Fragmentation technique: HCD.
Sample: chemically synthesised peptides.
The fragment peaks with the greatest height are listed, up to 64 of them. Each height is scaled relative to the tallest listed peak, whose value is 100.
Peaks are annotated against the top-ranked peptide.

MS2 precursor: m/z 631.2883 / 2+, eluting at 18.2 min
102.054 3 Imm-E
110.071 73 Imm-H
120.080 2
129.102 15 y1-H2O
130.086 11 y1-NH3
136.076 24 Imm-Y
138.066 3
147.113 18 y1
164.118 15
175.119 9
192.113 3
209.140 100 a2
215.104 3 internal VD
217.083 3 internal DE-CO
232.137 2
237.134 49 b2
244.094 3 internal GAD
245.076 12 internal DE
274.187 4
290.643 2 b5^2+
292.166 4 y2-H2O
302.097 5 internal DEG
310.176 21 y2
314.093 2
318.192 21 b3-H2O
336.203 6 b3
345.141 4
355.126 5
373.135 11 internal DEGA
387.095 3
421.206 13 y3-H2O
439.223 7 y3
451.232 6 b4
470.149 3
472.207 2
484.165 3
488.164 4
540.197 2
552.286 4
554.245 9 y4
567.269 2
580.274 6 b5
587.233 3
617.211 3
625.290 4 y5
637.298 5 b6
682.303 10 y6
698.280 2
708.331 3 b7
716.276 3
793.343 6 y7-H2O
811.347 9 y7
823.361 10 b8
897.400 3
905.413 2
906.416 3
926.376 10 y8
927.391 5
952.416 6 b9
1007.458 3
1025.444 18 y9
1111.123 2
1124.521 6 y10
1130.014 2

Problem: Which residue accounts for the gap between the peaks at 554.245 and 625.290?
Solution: The gap comes to 71.045. The residue that fits is alanine (A), residue mass 71.037.

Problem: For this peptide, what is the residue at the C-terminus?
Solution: Lysine (K).

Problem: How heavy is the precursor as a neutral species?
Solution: 1260.562 Da, from (m/z − 1.00728) × 2.

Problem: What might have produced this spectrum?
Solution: HVVDEGADEYK (near certain)

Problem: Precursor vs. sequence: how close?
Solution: The deviation from the calculated m/z of 631.2884 is -0.2 ppm.

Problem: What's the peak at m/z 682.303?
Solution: At m/z 682.303: y6, corresponding to the last 6 residues (GADEYK), charge 1+.